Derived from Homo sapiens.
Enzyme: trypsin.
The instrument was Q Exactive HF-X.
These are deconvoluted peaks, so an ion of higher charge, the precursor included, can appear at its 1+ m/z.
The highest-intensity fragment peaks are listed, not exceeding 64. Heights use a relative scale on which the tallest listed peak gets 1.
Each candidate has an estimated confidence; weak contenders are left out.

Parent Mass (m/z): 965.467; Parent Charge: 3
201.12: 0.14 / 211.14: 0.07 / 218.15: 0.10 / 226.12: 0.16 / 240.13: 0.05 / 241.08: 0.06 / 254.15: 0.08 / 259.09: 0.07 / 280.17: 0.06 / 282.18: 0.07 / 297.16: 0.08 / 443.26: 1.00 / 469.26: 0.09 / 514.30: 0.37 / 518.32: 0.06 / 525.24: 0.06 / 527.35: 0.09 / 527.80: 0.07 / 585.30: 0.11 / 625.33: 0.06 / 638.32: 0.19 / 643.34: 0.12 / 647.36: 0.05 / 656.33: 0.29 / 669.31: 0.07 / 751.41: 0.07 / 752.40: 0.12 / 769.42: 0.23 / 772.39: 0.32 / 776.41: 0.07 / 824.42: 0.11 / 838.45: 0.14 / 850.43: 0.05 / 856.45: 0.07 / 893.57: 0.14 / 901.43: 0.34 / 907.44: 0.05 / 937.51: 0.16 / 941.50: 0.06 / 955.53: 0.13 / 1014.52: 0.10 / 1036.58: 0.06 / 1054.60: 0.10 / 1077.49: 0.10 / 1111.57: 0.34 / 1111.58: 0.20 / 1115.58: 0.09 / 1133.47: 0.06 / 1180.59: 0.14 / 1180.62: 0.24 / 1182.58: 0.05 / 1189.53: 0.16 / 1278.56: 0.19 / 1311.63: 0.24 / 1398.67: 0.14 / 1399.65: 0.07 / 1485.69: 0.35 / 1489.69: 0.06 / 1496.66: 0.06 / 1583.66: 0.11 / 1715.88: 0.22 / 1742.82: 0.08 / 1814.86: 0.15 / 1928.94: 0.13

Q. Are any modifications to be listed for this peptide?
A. Yes. What should be reported: phosphorylation on S18.

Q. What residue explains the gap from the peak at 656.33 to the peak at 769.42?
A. Gap: 113.09 | Match: leucine or isoleucine (L/I) | Residue mass: 113.08

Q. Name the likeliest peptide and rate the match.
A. LSAQGQAISVVGSLSSMS[+79.9663]PLEEEAPQAK
Conf.: 99%

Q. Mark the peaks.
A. 443.26 -> y4, 514.30 -> y5, 1485.69 -> y14-H3PO4, 1111.57 -> y10, 901.43 -> y8, 772.39 -> y7, 656.33 -> b7, 1311.63 -> y12-H3PO4, 1180.62 -> b13-H2O, 769.42 -> b8, 638.32 -> b7-H2O, 1278.56 -> y11, 226.12 -> int(PQ), 937.51 -> b10-H2O, 201.12 -> b2, 1180.59 -> y11-H3PO4, 838.45 -> b9-H2O, 1398.67 -> y13-H3PO4, 955.53 -> b10, 643.34 -> y6, 752.40 -> b8-NH3, 1583.66 -> y14, 585.30 -> b6, 1054.60 -> b11, 1014.52 -> y9, 218.15 -> y2, 1742.82 -> y17-H3PO4, 297.16 -> int(APQ), 254.15 -> b3-H2O, 259.09 -> int(EE), 669.31 -> int(PLEEEA), 856.45 -> b9, 751.41 -> b8-H2O, 211.14 -> int(PL), 241.08 -> int(EE-H2O), 1496.66 -> y13, 1036.58 -> b11-H2O, 625.33 -> y6-H2O